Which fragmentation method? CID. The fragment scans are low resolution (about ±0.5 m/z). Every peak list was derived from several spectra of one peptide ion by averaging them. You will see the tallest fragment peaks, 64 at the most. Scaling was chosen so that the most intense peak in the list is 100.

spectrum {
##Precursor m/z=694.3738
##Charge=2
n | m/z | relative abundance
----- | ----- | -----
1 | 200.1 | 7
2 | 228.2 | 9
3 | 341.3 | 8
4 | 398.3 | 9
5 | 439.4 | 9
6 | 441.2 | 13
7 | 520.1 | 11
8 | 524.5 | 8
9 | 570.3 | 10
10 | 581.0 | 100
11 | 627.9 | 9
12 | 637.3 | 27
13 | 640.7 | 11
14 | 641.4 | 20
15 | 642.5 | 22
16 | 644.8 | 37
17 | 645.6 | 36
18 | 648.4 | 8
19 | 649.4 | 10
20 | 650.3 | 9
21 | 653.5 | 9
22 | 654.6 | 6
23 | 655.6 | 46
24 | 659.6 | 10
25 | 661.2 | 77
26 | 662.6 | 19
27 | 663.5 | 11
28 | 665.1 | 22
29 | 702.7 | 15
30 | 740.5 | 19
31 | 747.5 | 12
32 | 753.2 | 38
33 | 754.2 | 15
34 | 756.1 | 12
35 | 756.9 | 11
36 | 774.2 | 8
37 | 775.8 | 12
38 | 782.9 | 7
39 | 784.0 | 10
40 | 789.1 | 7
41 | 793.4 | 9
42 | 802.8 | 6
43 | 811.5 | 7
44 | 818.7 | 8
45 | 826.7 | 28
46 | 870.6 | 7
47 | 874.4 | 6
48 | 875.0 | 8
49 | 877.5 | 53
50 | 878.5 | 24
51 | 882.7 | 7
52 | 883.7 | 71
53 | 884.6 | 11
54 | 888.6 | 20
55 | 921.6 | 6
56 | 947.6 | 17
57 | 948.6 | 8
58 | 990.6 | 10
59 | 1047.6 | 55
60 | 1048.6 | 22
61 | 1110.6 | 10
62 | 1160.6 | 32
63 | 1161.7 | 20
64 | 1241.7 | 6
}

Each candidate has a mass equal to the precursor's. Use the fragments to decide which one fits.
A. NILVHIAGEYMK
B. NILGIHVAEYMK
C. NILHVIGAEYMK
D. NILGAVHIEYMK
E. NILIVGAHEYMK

Option B, NILGIHVAEYMK. A count of matched b and y ions gives 15 for A, 21 for B, 16 for C, 15 for D and 13 for E.

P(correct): 99%
Fragment ions: 581.0 is y10^2+, 1047.6 is y9, 877.5 is y7, 1160.6 is y10, 878.5 is y7 isotope, 1048.6 is y9 isotope, 641.4 is y5, 1161.7 is y10 isotope, 740.5 is y6, 947.6 is b9, 441.2 is y3, 747.5 is b7, 990.6 is y8, 570.3 is y4, 1110.6 is b10, 439.4 is y7^2+, 398.3 is b4, 228.2 is b2, 948.6 is b9 isotope, 648.4 is b6, 524.5 is y9^2+, 341.3 is b3, 818.7 is b8, 1241.7 is b11